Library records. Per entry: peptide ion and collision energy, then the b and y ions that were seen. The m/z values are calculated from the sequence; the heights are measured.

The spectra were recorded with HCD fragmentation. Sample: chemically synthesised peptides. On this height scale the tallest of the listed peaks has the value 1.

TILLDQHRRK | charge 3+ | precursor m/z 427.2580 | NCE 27
mz 215.139 intens 0.11 "b2"
mz 362.720 intens 0.10 "y5^2+"
mz 420.233 intens 0.04 "y6^2+"
mz 476.775 intens 0.15 "y7^2+"
mz 533.317 intens 1.00 "y8^2+"
mz 589.859 intens 0.04 "y9^2+"

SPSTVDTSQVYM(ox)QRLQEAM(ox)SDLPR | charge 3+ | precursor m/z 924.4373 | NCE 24
mz 185.092 intens 0.21 "b2"
mz 272.124 intens 0.07 "b3"
mz 373.172 intens 0.14 "b4"
mz 385.256 intens 0.14 "y3"
mz 472.240 intens 0.21 "b5"
mz 587.267 intens 0.21 "b6"
mz 688.315 intens 0.07 "b7"
mz 803.887 intens 0.07 "y13^2+"
mz 885.419 intens 0.43 "y14^2+"
mz 919.441 intens 0.36 "b16^2+"
mz 934.953 intens 0.14 "y15^2+"
mz 998.983 intens 0.21 "y16^2+"
mz 1042.499 intens 0.36 "y17^2+"
mz 1092.999 intens 0.29 "b19^2+"
mz 1150.536 intens 1.00 "y19^2+"
mz 1200.070 intens 0.36 "y20^2+"
mz 1250.594 intens 0.21 "y21^2+"
mz 1294.110 intens 0.29 "y22^2+"

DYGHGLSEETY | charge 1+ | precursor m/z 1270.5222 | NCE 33
mz 182.081 intens 0.03 "y1"
mz 279.098 intens 0.02 "b2"
mz 283.129 intens 0.03 "y2"
mz 336.119 intens 0.02 "b3"
mz 412.171 intens 0.02 "y3"
mz 473.178 intens 0.44 "b4"
mz 530.199 intens 1.00 "b5"
mz 643.283 intens 0.65 "b6"
mz 730.315 intens 0.22 "b7"
mz 798.352 intens 0.03 "y7"
mz 859.358 intens 0.18 "b8"
mz 935.411 intens 0.18 "y8"
mz 988.401 intens 0.21 "b9"
mz 992.432 intens 0.09 "y9"
mz 1089.448 intens 0.08 "b10"
mz 1155.495 intens 0.04 "y10"

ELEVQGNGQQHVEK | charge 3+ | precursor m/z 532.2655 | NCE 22
mz 147.113 intens 0.02 "y1"
mz 243.134 intens 0.08 "b2"
mz 276.155 intens 0.03 "y2"
mz 372.177 intens 0.05 "b3"
mz 375.224 intens 0.01 "y3"
mz 413.214 intens 0.06 "y7^2+"
mz 470.236 intens 0.05 "y8^2+"
mz 498.746 intens 1.00 "y9^2+"
mz 512.283 intens 0.02 "y4"
mz 562.776 intens 0.77 "y10^2+"
mz 612.310 intens 0.57 "y11^2+"
mz 676.831 intens 0.48 "y12^2+"
mz 733.373 intens 0.02 "y13^2+"
mz 996.486 intens 0.03 "y9"

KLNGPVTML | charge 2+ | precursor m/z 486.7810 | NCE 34
mz 132.102 intens 1.00 "y1"
mz 242.186 intens 0.24 "b2"
mz 255.655 intens 0.01 "b5^2+"
mz 263.142 intens 0.49 "y2"
mz 355.713 intens 0.17 "b7^2+"
mz 356.229 intens 0.08 "b3"
mz 364.190 intens 0.08 "y3"
mz 413.251 intens 0.12 "b4"
mz 421.234 intens 0.03 "b8^2+"
mz 510.303 intens 0.06 "b5"
mz 609.372 intens 0.35 "b6"
mz 710.420 intens 0.66 "b7"
mz 841.460 intens 0.25 "b8"

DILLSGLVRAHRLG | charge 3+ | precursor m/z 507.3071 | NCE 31
mz 229.118 intens 0.19 "b2"
mz 342.202 intens 0.07 "b3"
mz 489.801 intens 0.08 "y9^2+"
mz 533.317 intens 0.44 "y10^2+"
mz 589.859 intens 0.57 "y11^2+"
mz 646.401 intens 1.00 "y12^2+"

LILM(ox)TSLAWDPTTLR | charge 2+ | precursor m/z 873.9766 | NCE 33
mz 175.119 intens 0.07 "y1"
mz 227.175 intens 0.25 "b2"
mz 288.203 intens 0.02 "y2"
mz 340.259 intens 0.10 "b3"
mz 389.251 intens 0.02 "y3"
mz 487.295 intens 0.05 "b4"
mz 490.298 intens 0.01 "y4"
mz 587.351 intens 1.00 "y5"
mz 588.343 intens 0.16 "b5"
mz 675.375 intens 0.02 "b6"
mz 702.378 intens 0.17 "y6"
mz 888.457 intens 0.27 "y7"
mz 959.495 intens 0.33 "y8"
mz 1072.579 intens 0.15 "y9"
mz 1159.611 intens 0.18 "y10"
mz 1160.602 intens 0.06 "b10"
mz 1260.658 intens 0.20 "y11"
mz 1407.694 intens 0.05 "y12"
mz 1520.778 intens 0.03 "y13"

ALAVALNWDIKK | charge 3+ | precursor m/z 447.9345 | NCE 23
mz 147.113 intens 0.01 "y1"
mz 185.128 intens 0.18 "b2"
mz 256.166 intens 0.05 "b3"
mz 275.208 intens 0.01 "y2"
mz 355.234 intens 0.02 "b4"
mz 388.292 intens 0.01 "y3"
mz 458.766 intens 0.04 "y7^2+"
mz 494.285 intens 0.18 "y8^2+"
mz 503.319 intens 0.01 "y4"
mz 543.819 intens 0.18 "y9^2+"
mz 579.338 intens 1.00 "y10^2+"
mz 635.880 intens 0.06 "y11^2+"
mz 689.398 intens 0.02 "y5"
mz 803.441 intens 0.06 "y6"
mz 916.525 intens 0.04 "y7"
mz 987.562 intens 0.08 "y8"

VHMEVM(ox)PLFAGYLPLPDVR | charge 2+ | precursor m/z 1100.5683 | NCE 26
mz 237.135 intens 0.44 "b2"
mz 274.187 intens 0.44 "y2"
mz 368.175 intens 0.22 "b3"
mz 486.267 intens 0.33 "y4"
mz 497.218 intens 0.44 "b4"
mz 596.286 intens 0.56 "b5"
mz 696.404 intens 0.89 "y6"
mz 743.321 intens 1.00 "b6"
mz 809.488 intens 0.22 "y7"
mz 953.458 intens 0.11 "b8"
mz 982.505 intens 0.11 "y17^2+"
mz 1029.573 intens 0.33 "y9"
mz 1051.034 intens 0.22 "y18^2+"
mz 1171.564 intens 0.22 "b10"
mz 1247.678 intens 0.22 "y11"
mz 1457.815 intens 0.78 "y13"
mz 1504.733 intens 0.22 "b13"
mz 1604.850 intens 0.22 "y14"

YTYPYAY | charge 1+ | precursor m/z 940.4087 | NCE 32
mz 182.081 intens 0.11 "y1"
mz 253.118 intens 0.16 "y2"
mz 265.118 intens 0.22 "b2"
mz 416.182 intens 0.19 "y3"
mz 428.182 intens 0.06 "b3"
mz 513.234 intens 1.00 "y4"
mz 525.234 intens 0.10 "b4"
mz 676.298 intens 0.26 "y5"